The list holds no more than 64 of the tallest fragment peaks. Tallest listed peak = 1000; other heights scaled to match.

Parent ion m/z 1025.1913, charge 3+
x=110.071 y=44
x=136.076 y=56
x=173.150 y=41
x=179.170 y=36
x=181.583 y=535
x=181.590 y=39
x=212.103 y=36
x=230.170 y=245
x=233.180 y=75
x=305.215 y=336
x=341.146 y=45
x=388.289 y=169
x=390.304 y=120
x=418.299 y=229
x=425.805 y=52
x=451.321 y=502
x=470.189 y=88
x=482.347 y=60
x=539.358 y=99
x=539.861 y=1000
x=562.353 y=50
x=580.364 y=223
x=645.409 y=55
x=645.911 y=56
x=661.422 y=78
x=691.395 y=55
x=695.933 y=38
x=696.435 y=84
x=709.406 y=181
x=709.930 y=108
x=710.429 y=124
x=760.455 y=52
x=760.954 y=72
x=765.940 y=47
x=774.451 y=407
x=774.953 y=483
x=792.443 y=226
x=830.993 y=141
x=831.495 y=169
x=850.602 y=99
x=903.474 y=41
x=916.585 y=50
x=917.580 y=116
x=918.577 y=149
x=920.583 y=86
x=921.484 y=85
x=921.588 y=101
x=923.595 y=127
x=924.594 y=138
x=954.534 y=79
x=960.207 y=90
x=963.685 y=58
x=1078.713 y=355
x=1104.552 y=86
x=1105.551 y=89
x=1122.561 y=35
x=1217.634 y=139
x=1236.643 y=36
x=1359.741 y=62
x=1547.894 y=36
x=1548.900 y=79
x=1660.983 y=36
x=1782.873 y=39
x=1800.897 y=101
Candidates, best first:
#1 [+304.2071]-IK[+304.2071]LDPNEEILS[+79.9663]NET[+79.9663]EEK[+304.2071] [0.99]
Modified residues: a TMTpro tag on the N-terminus, a TMTpro tag on K2, phosphorylation on S11, phosphorylation on T14 and a TMTpro tag on K17
Molecular formula: C109[13C]21H218N24[15N]6O49P2
Calculated mass: 3072.5491 Da
Share of listed intensity explained: 63%
Backbone bonds with an ion: 11 of 16
Measured neutral mass: 3072.552 Da
Stretches of unproven order: P5-N6, L10-T14
Ion assignments: {"internal PN": 212.103, "intact tag": 305.215, "internal PNE": 341.146, "a1": 390.304, "b1": 418.299, "b2^2": 425.805, "y1": 451.321, "internal PNEE": 470.189, "b3^2": 482.347, "b4^2": 539.861, "y2-H2O": 562.353, "y2": 580.364, "b6^2": 645.409, "b6^2 M+1": 645.911, "internal K[+304.2071]LD": 661.422, "y3-H2O": 691.395, "y3": 709.406, "b7^2": 709.930, "b7^2 M+1": 710.429, "b8-NH3^2": 765.940, "b8^2": 774.451, "b8^2 M+1": 774.953, "y4-H3PO4": 792.443, "b9^2": 830.993, "b9^2 M+1": 831.495, "b2": 850.602, "y5-H3PO4": 921.484, "b3": 963.685, "b4": 1078.713, "b8": 1547.894, "b9": 1660.983}

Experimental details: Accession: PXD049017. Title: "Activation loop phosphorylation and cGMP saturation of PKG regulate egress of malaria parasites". Sample source (organism): Plasmodium falciparum 3D7. Experimental condition: strain: 3D7; material: schizonts; treatment: compound 2 for 2 h then washout for 15 min; extract: phosphopeptides (SMOAC TiO2 and Fe-NTA), high pH reversed-phase fraction; tmt mix: PKG-GFP control, pkg T695A and pkg T695E lines (rapamycin treated), 3 biological x 2 technical replicates; fraction: 4. Proteolysis was carried out with trypsin. Spectra were acquired by HCD fragmentation; the instrument was Orbitrap Eclipse.